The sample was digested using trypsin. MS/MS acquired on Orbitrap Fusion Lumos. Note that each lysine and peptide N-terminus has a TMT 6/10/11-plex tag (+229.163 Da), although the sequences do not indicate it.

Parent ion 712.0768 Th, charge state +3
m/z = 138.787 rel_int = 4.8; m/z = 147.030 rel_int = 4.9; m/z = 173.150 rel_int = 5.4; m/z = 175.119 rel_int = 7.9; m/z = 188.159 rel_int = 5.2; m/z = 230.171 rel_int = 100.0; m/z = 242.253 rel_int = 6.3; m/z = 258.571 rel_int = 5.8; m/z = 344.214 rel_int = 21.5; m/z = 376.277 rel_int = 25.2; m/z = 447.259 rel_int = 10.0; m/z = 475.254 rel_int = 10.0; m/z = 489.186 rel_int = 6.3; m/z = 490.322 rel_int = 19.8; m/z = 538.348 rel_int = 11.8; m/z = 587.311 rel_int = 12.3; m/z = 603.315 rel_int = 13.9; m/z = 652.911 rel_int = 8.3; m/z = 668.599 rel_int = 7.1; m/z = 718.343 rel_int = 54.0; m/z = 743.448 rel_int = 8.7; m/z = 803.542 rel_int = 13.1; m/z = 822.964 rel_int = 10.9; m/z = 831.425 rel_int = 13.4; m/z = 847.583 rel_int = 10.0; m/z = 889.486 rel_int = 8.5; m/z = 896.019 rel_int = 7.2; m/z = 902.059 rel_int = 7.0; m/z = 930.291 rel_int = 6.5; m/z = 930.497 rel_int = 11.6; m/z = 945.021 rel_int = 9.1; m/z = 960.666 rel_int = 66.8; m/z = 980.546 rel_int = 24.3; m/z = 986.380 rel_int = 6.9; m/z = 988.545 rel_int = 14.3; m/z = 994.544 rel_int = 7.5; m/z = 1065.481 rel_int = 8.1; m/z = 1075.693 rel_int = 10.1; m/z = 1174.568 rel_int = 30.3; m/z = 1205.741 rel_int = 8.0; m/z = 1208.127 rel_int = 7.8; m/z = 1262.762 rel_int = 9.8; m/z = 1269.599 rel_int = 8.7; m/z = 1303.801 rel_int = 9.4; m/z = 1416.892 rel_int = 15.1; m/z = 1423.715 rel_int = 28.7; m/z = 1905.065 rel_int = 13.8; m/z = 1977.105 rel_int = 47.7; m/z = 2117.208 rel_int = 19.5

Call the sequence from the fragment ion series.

For precursor m/z 712.0768 and charge 3+: neutral mass 2133.209 Da.

The y series is read from the C-terminus and starts from water plus a proton (19.018):
y1 376.277: +357.259 = K(+229.16)
y2 490.322: +114.045 = N
y3 847.583: +357.261 = K(+229.16)
y4 960.666: +113.083 = L/I
y5 1075.693: +115.027 = D
y7 1303.801: +228.108 = a gap consistent with D + L/I, or E + V, or M + P
y8 1416.892: +113.091 = L/I
Difference between MH+ and the last y ion: 717.32 = unidentified residues

b-ion ladder, read starting at the N-terminus, from a single proton (1.007):
b1 344.214: +343.207 = N with the terminal +229.16
b2 475.254: +131.040 = M
b3 603.315: +128.061 = Q
b4 718.343: +115.028 = D
b5 831.425: +113.082 = L/I
b6 930.497: +99.072 = V
b8 1174.568: +244.071 = a gap consistent with D + E, or M(+15.99) + P

Across the two ladders, b 930.497 to the complement of y 1075.693: 129.03 = E

NMQDLVEDLKNK matches; calculated mass 2133.207 Da. Caveat: nothing in these steps tells L from I.

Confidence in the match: 99%
Identified fragments:
ion	m/z
cleaved tag	230.171
b1	344.214
y1	376.277
a2	447.259
b2	475.254
y2	490.322
y5++	538.348
b3	603.315
b4	718.343
b10++	822.964
b5	831.425
y3	847.583
y11++	896.019
b6	930.497
y4	960.666
y5	1075.693
b8	1174.568
y7	1303.801
y8	1416.892